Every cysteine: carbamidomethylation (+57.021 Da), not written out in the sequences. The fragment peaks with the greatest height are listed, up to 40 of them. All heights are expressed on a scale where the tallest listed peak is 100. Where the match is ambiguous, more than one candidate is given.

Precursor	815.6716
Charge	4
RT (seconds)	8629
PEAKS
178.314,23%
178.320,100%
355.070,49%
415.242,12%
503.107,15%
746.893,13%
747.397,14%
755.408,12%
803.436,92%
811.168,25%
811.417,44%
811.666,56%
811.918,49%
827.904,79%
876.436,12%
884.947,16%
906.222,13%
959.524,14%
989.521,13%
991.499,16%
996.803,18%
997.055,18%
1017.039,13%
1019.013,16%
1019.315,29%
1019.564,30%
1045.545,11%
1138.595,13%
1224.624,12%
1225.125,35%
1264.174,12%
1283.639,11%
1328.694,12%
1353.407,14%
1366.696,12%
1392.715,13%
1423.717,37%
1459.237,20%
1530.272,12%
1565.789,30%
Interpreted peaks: 415.242 z5, 746.893 b13^2+, 747.397 b13^2+ isotope, 755.408 c13^2+, 803.436 b14^2+, 811.168 parent-18^4+, 811.417 parent-17^4+, 811.666 parent-17^4+ isotope, 811.918 parent-17^4+ 2nd isotope, 827.904 y17^2+, 876.436 z18^2+, 959.524 c17^2+, 989.521 z20^2+, 1017.039 c18^2+, 1045.545 c19^2+, 1138.595 z23^2+, 1283.639 c11, 1366.696 c25^2+, 1392.715 z27^2+, 1423.717 c26^2+, 1459.237 c27^2+, 1530.272 c29^2+, 1565.789 c30^2+
Interpretation: MQLSEELHLANILIPTPDGANSEQLNAAAAK [90%]
Formula: C140H231N39O48S
Monoisotopic mass: 3258.6554 Da
Mass error: +0.6 ppm
Explained intensity: 58%
Cleavages seen: 13 of 30
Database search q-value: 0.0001
Observed mass: 3258.657 Da
Order not fixed by the main ion series: M1-S4, E5-H8, L9-N11, P15-P17, A20-L25

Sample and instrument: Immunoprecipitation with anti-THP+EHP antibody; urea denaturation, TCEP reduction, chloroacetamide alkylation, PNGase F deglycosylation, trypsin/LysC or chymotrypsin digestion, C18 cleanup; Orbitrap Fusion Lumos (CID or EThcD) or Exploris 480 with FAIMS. The digestion used trypsin. Dissociation method: EThcD.